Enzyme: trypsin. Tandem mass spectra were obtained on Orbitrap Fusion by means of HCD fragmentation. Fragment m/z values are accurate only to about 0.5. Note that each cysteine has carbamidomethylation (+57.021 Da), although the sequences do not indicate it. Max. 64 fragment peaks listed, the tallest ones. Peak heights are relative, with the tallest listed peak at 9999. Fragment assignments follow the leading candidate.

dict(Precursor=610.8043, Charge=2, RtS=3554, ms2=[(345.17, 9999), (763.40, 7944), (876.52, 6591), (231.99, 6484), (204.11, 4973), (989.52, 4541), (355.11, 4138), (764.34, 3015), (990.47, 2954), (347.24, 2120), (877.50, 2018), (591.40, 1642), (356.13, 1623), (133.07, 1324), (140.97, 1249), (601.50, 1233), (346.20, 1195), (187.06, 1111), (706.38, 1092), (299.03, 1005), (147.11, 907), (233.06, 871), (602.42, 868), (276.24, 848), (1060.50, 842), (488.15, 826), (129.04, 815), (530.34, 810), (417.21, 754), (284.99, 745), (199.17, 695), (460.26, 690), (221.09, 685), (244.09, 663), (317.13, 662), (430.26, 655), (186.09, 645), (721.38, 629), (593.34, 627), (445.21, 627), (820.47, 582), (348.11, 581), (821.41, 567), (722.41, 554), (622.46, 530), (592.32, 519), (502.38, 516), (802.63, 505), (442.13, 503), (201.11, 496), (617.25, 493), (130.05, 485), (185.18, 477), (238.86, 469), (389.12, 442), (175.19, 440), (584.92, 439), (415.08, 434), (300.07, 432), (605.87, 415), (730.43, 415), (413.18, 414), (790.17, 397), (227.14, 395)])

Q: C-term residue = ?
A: K, lysine.

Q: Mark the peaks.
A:
133.07 a1
147.11 y1
204.11 a2
231.99 b2
276.24 y2
317.13 a3
345.17 b3
347.24 y3
430.26 a4
460.26 y4
591.40 y5
592.32 y5 13C
706.38 y6
763.40 y7
764.34 y7 13C
876.52 y8
877.50 y8 13C
989.52 y9
990.47 y9 13C
1060.50 y10

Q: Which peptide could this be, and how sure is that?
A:
1) CALLGDMLAEK (prob. 99%)

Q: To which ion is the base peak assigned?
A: Assignment for m/z 345.17: b3, i.e. the first 3 residues (CAL), charge 1+.